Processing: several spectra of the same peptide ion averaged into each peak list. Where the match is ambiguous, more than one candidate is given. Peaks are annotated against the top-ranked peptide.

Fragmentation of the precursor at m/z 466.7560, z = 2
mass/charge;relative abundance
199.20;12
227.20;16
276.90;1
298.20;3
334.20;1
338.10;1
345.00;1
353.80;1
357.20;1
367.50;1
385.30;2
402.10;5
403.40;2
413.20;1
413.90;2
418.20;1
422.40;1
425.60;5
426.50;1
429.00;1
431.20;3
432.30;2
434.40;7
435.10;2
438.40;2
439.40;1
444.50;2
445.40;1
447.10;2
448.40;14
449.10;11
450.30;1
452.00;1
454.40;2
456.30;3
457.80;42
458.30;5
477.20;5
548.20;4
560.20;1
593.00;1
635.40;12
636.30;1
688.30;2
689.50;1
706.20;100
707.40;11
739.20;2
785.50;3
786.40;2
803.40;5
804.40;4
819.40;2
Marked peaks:
199.20: a2+
227.20: b2+
298.20: b3+
385.30: b4+
438.40: b5-H2O+
456.30: b5+
457.80: precursor-H2O++
477.20: y4+
548.20: y5+
635.40: y6+
636.30: y6+ isotope
706.20: y7+
Sequences that fit:
  IIASASQDK | 99%
Molecular formula: C39H69N11O15 | Protein match: Probable U3 small nucleolar RNA-associated protein 13 (utp13, Q9USN3) | Position in protein: 479-487 | Species: Schizosaccharomyces pombe | Residues the ladder does not order: S6-K9

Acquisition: The sample derives from Schizosaccharomyces pombe. MS/MS fragmentation: CID. The fragment scans are low resolution (about ±0.5 m/z).